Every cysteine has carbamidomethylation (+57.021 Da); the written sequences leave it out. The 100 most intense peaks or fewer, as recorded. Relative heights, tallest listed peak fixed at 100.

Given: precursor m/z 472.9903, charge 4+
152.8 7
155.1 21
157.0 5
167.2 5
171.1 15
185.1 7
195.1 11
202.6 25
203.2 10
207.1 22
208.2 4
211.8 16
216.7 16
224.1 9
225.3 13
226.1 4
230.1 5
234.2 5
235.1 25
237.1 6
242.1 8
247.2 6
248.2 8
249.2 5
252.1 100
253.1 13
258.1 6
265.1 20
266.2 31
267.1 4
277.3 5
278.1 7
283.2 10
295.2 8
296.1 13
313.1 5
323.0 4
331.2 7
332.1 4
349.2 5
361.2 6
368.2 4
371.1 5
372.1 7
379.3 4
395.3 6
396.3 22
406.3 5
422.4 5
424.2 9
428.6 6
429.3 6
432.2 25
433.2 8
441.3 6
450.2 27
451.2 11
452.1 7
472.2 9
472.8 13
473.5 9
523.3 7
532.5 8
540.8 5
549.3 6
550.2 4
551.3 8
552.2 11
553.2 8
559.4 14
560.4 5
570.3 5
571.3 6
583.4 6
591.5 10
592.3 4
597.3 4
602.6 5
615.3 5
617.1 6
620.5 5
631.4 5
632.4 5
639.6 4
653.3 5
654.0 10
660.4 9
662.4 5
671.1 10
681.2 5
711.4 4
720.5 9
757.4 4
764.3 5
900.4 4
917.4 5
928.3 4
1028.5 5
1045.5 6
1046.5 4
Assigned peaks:
155.1 y1
283.2 y2
396.3 y3
559.4 y4
660.4 y5
917.4 y7
1045.5 y8
523.3 y8^2+
671.1 y11^2+
720.5 y12^2+
252.1 b2
349.2 b3
450.2 b4
549.3 b5
551.3 b10^2+
615.3 b11^2+
265.1 y2-H2O
379.3 y3-NH3
234.2 b2-H2O
235.1 b2-NH3
432.2 b4-H2O
224.1 a2
266.2 y2-NH3 or b5-H2O^2+
451.2 b4 M+1
560.4 y4 M+1
1046.5 y8 M+1
Rank 1: HNPTVTGHQEQTYLQK[Label:13C(6)15N(2)] [near certain]
Mods: a heavy SILAC label on K16
Formula: C75[13C]6H125N23[15N]2O27
Taxon: Homo sapiens
Observed mass: 1887.932 Da

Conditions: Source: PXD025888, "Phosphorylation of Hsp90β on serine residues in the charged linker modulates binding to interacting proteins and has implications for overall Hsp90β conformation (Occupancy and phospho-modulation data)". Material from Homo sapiens was analysed. Measurements were performed with Orbitrap Fusion as the instrument. Low-resolution MS/MS; allow 0.5 m/z on fragment masses.